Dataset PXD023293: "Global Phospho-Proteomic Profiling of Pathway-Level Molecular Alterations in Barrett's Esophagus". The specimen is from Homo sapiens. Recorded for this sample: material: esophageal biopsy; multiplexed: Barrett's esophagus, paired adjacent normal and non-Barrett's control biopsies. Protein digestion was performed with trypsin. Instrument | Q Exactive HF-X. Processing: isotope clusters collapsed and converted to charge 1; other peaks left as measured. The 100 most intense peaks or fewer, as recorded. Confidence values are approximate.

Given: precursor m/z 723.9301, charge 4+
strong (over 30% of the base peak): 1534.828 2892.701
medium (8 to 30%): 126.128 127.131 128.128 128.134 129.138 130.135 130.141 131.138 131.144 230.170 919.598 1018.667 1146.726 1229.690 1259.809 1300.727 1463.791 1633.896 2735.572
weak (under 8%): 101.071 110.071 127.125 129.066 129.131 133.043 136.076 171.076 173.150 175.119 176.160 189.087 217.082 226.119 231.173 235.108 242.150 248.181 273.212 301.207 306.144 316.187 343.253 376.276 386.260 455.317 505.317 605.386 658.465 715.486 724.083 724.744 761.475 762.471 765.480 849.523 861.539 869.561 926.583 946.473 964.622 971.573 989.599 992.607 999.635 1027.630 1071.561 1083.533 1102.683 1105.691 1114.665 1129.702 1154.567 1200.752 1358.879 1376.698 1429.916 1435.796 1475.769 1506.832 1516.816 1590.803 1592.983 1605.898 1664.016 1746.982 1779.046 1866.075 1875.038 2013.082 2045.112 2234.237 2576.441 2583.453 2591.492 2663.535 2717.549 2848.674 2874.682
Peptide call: [+229.1629]-AK[+229.1629]GPGGTSDAYAVIQVGK[+229.1629]EK[+229.1629], very strong, 99%
Modified residues: a TMT 6/10/11-plex tag on the N-terminus, a TMT 6/10/11-plex tag on K2, a TMT 6/10/11-plex tag on K18 and a TMT 6/10/11-plex tag on K20; Calculated mass: 2891.6892 Da; Precursor error: +0.7 ppm; Bond coverage: 17 of 19; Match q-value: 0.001; Protein match: Rab11 family-interacting protein 1 (RAB11FIP1, Q6WKZ4); Species: Homo sapiens
Interpreted peaks:
101.071	immonium Q
126.128	tag reporter
127.125	tag reporter
127.131	tag reporter
128.128	tag reporter
128.134	tag reporter
129.131	tag reporter
129.138	tag reporter
130.135	tag reporter
130.141	tag reporter
131.138	tag reporter
131.144	tag reporter
136.076	immonium Y
171.076	int(TS-H2O)
189.087	int(TS)
230.170	whole tag
231.173	whole tag isotope
235.108	int(AY)
242.150	int(IQ)
273.212	a1
301.207	b1
306.144	int(AYA)
376.276	y1
505.317	y2
658.465	b2
715.486	b3
869.561	b5
919.598	y4
926.583	b6
999.635	a7
1018.667	y5
1027.630	b7
1114.665	b8
1129.702	y6-NH3
1146.726	y6
1229.690	b9
1259.809	y7
1300.727	b10
1358.879	y8
1429.916	y9
1435.796	a11
1463.791	b11
1506.832	a12
1516.816	b12-H2O
1534.828	b12
1592.983	y10
1605.898	a13
1633.896	b13
1664.016	y11
1746.982	b14
1779.046	y12
1866.075	y13
1875.038	b15
2892.701	p